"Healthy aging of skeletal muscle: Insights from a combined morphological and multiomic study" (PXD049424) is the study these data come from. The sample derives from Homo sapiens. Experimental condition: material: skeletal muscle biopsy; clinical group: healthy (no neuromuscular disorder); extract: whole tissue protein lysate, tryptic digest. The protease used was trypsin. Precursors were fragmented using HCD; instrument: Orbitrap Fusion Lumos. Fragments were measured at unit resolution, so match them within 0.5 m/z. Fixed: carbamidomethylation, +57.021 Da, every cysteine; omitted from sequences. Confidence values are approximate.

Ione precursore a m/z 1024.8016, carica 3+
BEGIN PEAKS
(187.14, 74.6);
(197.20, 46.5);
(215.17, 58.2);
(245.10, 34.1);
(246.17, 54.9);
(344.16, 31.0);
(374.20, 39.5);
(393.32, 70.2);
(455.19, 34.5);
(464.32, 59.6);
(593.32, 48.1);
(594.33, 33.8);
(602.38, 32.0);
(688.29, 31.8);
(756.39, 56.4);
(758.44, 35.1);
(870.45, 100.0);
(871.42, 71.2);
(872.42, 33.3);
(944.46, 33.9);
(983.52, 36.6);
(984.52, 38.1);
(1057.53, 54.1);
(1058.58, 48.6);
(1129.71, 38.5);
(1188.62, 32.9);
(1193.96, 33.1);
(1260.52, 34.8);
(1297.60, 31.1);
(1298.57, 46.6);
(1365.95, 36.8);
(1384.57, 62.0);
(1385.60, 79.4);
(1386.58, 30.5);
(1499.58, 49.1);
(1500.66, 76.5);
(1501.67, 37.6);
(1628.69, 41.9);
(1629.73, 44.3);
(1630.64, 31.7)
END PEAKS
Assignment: unknown
Measured neutral mass: 3071.383 Da